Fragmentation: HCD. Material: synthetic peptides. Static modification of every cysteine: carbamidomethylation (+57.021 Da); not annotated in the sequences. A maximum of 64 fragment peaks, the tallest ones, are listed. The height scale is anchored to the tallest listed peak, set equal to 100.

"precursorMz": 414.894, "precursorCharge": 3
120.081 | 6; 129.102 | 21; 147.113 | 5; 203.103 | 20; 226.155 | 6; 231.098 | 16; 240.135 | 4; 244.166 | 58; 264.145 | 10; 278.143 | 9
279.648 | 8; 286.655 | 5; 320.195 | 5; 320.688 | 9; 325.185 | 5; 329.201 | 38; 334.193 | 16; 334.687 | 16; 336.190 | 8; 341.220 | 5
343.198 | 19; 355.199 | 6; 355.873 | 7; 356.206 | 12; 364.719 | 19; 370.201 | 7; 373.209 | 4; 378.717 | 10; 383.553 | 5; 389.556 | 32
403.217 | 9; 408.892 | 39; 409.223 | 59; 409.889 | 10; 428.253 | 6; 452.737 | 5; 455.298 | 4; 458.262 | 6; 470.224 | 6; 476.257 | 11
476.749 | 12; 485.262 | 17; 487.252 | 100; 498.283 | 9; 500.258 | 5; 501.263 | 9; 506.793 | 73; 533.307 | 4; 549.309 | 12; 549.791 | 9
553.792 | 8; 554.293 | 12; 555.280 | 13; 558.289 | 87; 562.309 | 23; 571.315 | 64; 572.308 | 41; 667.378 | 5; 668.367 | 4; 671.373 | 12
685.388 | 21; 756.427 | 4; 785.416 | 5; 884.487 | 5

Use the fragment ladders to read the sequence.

The precursor's neutral mass is 1241.660 Da, given m/z 414.894 and charge 3+.

The y series is read from the C-terminus and starts from water plus a proton (19.018):
y1 147.113: +128.095 = K
y2 244.166: +97.053 = P
y3 373.209: +129.043 = E
y4 487.252: +114.043 = N
y5 558.289: +71.037 = A
y6 671.373: +113.084 = L/I
y7 785.416: +114.043 = N
y8 884.487: +99.071 = V
From the last y ion to the whole peptide (MH+): 358.18 = residues left unassigned

b ions: N-terminus first, starting mass one proton (1.007):
b2 231.098: +230.091 = a gap consistent with E + T, or M + V
b4 458.262: +227.164 = a gap consistent with K + V
b5 572.308: +114.046 = N
b6 685.388: +113.080 = L/I
b7 756.427: +71.039 = A

b 231.098 plus y 884.487 differs from the neutral mass plus two protons by 128.09 = K

These steps get as far as <230.091>KVNLANEPK, leaving the gaps open. I and L are not distinguished.

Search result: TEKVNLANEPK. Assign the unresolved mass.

230.091: TE, 230.090 by calculation
Whole peptide: calculated 1241.662 Da, measured 1241.660.

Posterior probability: 0.99
Explained peaks:
* 129.10 = y1-H2O
* 147.11 = y1
* 203.10 = a2
* 226.16 = y2-H2O
* 231.10 = b2
* 244.17 = y2
* 278.14 = b5-NH3^2
* 279.65 = y5^2
* 286.66 = b5^2
* 334.19 = b6-H2O^2
* 334.69 = b6-NH3^2
* 336.19 = y6^2
* 343.20 = b6^2
* 355.20 = y3-H2O
* 370.20 = b7-NH3^2
* 373.21 = y3
* 378.72 = b7^2
* 408.89 = precursor-H2O^3
* 409.22 = precursor-NH3^3
* 455.30 = int. KVNL
* 458.26 = b4
* 470.22 = y4-NH3
* 487.25 = y4
* 498.28 = y9-NH3^2
* 500.26 = b9^2
* 506.79 = y9^2
* 554.29 = b5-H2O
* 555.28 = b5-NH3
* 558.29 = y5
* 562.31 = y10-H2O^2
* 571.32 = y10^2
* 572.31 = b5
* 667.38 = b6-H2O
* 668.37 = b6-NH3
* 671.37 = y6
* 685.39 = b6
* 756.43 = b7
* 785.42 = y7
* 884.49 = y8